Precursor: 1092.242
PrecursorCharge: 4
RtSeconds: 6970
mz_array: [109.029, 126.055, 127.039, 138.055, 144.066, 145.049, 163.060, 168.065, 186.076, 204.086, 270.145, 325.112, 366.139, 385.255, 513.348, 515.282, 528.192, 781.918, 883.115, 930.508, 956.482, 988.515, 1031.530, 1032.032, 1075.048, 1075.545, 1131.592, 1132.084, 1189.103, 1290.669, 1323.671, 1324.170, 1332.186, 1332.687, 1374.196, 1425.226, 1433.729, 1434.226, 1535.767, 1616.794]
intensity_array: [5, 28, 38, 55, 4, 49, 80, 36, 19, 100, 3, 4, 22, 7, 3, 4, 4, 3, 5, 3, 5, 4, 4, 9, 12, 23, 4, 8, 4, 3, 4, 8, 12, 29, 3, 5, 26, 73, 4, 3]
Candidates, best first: {"TSVN(+1702.58)LSSDGQIIASQFMAYHKPLR": 0.90}
PTMs: an N-glycan of composition HexNAc2Hex8 on N4 | Molecular formula: C181H293N35O86S | Calculated monoisotopic mass: 4364.9351 Da | Source protein: NPC1-like intracellular cholesterol transporter 1 (Npc1l1, Q6T3U4) | Taxon: Mus musculus | Precursor neutral mass: 4364.939 Da
Ions assigned:
138.055,ox HexNAc fragment
144.066,ox HexNAc fragment
168.065,ox HexNAc-2H2O
186.076,ox HexNAc-H2O
204.086,ox HexNAc
270.145,b3-H2O
366.139,ox HexHexNAc
385.255,y3
513.348,y4
515.282,b5
528.192,ox Hex2HexNAc
930.508,y16²⁺
1031.530,y18²⁺
1032.032,y18²⁺+i
1075.048,y19²⁺
1075.545,y19²⁺+i
1131.592,y20²⁺
1132.084,y20²⁺+i
1290.669,y10
1332.186,Y0²⁺
1332.687,Y0²⁺+i
1433.729,Y1²⁺
1434.226,Y1²⁺+i

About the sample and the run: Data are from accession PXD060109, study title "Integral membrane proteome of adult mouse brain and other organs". The sample comes from Mus musculus. Conditions of this sample: genotype: wild type; material: intestine; extract: integral membrane fraction (carbonate-extracted); time: adult. Digestion of the proteins employed trypsin.